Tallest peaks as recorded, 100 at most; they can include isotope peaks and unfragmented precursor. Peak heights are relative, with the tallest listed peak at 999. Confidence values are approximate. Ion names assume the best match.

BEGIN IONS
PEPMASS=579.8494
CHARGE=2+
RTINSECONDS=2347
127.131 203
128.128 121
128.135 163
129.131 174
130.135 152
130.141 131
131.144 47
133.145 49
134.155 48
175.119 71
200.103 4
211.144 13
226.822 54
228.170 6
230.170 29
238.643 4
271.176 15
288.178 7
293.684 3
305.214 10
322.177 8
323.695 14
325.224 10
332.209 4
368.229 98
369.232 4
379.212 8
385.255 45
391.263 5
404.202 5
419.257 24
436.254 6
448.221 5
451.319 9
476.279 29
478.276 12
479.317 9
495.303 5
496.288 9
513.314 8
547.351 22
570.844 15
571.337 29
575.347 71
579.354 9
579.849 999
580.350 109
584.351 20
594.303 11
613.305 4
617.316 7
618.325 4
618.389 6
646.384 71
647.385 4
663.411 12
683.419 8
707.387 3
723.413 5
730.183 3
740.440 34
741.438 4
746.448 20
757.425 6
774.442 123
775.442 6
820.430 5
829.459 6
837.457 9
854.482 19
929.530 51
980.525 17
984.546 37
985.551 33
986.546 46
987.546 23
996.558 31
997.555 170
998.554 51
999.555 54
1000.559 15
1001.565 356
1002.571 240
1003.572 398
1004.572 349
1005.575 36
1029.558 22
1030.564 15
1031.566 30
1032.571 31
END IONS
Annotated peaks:
175.119	y1 +R
385.255	y3 +PL
513.314	y4 +Q
584.351	y5 +A
683.419	y6 +V
740.440	y7 +G
419.257	b1 +[TMTpro]-N
476.279	b2 +G
575.347	b3 +V
646.384	b4 +A
774.442	b5 +Q
271.176	y2-NH3
368.229	y3-NH3
495.303	y4-H2O
496.288	y4-NH3
723.413	y7-NH3
391.263	a1
547.351	a3
618.389	a4
746.448	a5
570.844	precursor-H2O++
571.337	precursor-NH3++
579.849	precursor++
305.214	intact tag
127.131	reporter ion
128.128	reporter ion
128.135	reporter ion
129.131	reporter ion
130.135	reporter ion
130.141	reporter ion
131.144	reporter ion
133.145	reporter ion
134.155	reporter ion
369.232	y3-NH3 M+1
580.350	precursor++ M+1
647.385	b4 M+1
741.438	y7 M+1
775.442	b5 M+1
Ranking:
- [TMTpro]-NGVAQPLR (0.99)
Precursor mass error: +0.1 ppm | Bonds covered: 6 of 7 | Residues whose order the peaks leave open: P6-L7

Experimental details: Proteolysis was carried out with trypsin. Spectra from Orbitrap Fusion Lumos.